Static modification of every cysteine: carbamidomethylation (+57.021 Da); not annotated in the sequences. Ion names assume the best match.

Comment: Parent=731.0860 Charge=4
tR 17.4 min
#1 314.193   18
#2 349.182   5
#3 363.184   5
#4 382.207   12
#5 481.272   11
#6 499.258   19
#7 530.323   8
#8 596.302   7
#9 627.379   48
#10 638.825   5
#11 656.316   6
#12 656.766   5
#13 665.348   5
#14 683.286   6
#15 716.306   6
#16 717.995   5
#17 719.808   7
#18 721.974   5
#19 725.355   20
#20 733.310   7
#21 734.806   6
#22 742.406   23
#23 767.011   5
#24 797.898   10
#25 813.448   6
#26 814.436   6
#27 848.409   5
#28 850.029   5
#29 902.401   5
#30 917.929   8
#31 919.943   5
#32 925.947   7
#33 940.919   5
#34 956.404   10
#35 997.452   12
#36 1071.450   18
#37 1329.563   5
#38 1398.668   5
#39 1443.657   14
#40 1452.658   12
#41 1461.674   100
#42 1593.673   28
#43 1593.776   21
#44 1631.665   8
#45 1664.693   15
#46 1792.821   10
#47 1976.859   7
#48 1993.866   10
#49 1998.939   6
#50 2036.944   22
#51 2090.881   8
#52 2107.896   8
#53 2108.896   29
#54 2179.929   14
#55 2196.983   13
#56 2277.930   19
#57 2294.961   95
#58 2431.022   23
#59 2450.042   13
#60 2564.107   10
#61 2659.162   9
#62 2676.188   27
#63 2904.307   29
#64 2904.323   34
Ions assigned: 314.193 y6^2, 363.184 b6^2, 382.207 internal PGLN, 481.272 internal PGLNV, 499.258 b4, 530.323 y5, 627.379 y6, 725.355 b6, 733.310 b12^2, 742.406 y7, 813.448 y8, 925.947 y17^2, 997.452 b17^2, 1071.450 b9, 1329.563 b24-H2O^2, 1593.673 b13, 1593.776 y15, 1664.693 b14, 1792.821 b15, 1976.859 b17-NH3, 1993.866 b17, 2036.944 y19, 2090.881 b18-H2O, 2108.896 b18, 2179.929 b19, 2196.983 y20, 2277.930 b20-NH3, 2294.961 b20, 2431.022 b22-H2O, 2659.162 b24-NH3, 2676.188 b24
ID: LRDNPECADQEHQAKSNDADPGLNVK
Posterior probability: 99%
Elemental formula: C118H189N39O46S
Share of listed intensity explained: 61%
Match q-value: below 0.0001
From protein: Phosphoribosylformylglycinamidine synthase (purL, Q8XA46)
Location: 995-1020
Neutral mass: 2920.315 Da
Order not shown by the fragments: L1-N4, P5-E6, A8-D9, Q10-E11, S16-N17, G22-N24, V25-K26

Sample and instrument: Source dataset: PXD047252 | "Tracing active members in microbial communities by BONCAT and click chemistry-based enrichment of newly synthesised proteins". Species listed for the study: Saccharomyces cerevisiae and Escherichia coli str. K-12 substr. W3110. Sample conditions: extract: newly synthesised protein eluate (amino acid-blocked streptavidin beads). Protease for the digest: trypsin. Data acquired on Bruker Daltonics timsTOF series.